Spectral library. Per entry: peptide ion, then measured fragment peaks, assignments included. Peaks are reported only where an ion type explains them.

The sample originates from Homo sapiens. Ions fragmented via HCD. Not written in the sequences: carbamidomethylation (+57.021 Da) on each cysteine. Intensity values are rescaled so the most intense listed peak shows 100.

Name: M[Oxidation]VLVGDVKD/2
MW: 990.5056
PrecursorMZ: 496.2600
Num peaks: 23
183.113 5 b(2)-64
185.165 5 internal VL-28
213.160 7 internal VL
219.116 100 a(2)
228.171 15 internal VK
245.113 4 y(2)-17
247.111 45 b(2)
262.140 35 y(2)
272.124 12 internal VGD
296.197 10 b(3)-64
343.197 11 y(3)-18
360.195 44 b(3)
361.207 39 y(3)
371.192 10 internal VGDV
385.208 15 internal LVGD
459.264 4 b(4)
464.261 11 prec-64^2+
533.256 30 y(5)
567.314 9 b(6)-64
632.324 33 y(6)
666.382 6 b(7)-64
745.408 52 y(7)
844.473 5 y(8)
How sure: near certain, 99%

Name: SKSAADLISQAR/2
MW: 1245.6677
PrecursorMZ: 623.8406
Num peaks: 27
159.076 1 internal SA
175.118 3 y(1)
198.123 7 b(2)-18
199.106 3 b(2)-17
201.123 1 internal IS
216.134 36 b(2)
246.157 1 y(2)
285.155 5 b(3)-18
287.169 1 internal KSA
303.165 11 b(3)
345.140 2 internal SAAD
356.194 2 b(4)-18
374.202 6 b(4)
445.238 5 b(5)
461.245 14 y(4)
542.251 2 b(6)-18
560.265 5 b(6)
574.330 14 y(5)
580.323 8 y(11)^2+
614.832 6 prec-18^2+
673.350 3 b(7)
687.412 18 y(6)
786.440 3 b(8)
802.439 27 y(7)
944.513 31 y(9)
1013.531 6 y(10)-18
1031.545 100 y(10)
How sure: near certain, 99%